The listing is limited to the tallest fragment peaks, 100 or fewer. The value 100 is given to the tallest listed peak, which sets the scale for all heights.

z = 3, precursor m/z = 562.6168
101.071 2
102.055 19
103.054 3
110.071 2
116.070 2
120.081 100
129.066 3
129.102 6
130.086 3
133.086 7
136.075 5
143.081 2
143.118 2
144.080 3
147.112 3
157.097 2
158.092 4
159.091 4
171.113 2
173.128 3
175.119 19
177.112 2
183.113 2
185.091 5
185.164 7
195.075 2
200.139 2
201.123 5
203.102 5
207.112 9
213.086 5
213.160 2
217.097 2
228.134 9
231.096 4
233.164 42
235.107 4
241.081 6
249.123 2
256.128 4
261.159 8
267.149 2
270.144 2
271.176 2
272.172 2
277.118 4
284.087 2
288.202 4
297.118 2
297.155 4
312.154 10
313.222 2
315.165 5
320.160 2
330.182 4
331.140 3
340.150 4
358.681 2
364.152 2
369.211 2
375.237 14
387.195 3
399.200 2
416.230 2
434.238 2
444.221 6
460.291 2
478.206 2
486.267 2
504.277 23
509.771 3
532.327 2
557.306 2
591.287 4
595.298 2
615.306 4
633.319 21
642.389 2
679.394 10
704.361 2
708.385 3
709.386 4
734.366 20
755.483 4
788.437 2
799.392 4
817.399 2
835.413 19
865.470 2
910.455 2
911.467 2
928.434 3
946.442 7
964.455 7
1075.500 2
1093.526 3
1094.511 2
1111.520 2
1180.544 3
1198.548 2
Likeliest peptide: FIGGLSFETTEESLR
Est. probability: 0.99
Elemental formula: C75H116N18O26
Monoisotopic mass: 1684.8308 Da
Mass error: -1.3 ppm
Matched intensity: 68%
Neutral mass: 1684.829 Da
Order taken from the database: F1-I2, G3-L5
Matched peaks:
102.055: imm E
120.081: imm F
143.118: int(IG-CO)
158.092: y1-NH3
171.113: int(IG)
173.128: int(LS-CO)
175.119: y1
183.113: int(LS-H2O)
185.091: int(TT-H2O)
201.123: int(LS)
203.102: int(TT)
207.112: int(SF-CO)
213.086: int(ET-H2O)
217.097: int(SF-H2O)
228.134: int(IGG)
231.096: int(ET)
233.164: a2
235.107: int(SF)
249.123: int(FE-CO)
261.159: b2
271.176: y2-NH3
277.118: int(FE)
288.202: y2
315.165: int(GGLS)
358.681: y6-H2O++
364.152: int(SFE)
375.237: y3
486.267: y4-H2O
504.277: y4
557.306: b6-H2O
615.306: y5-H2O
633.319: y5
734.366: y6
817.399: y7-H2O
835.413: y7
946.442: y8-H2O
964.455: y8
1111.520: y9
1180.544: y10-H2O
1198.548: y10

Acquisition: Material from Homo sapiens was analysed. The sample: run type: fraction series; strain: MHCC97H; material: cells; health: hepatocellular carcinoma; method: Q Exactive, data-dependent LC-MS/MS. MS/MS fragmentation: HCD.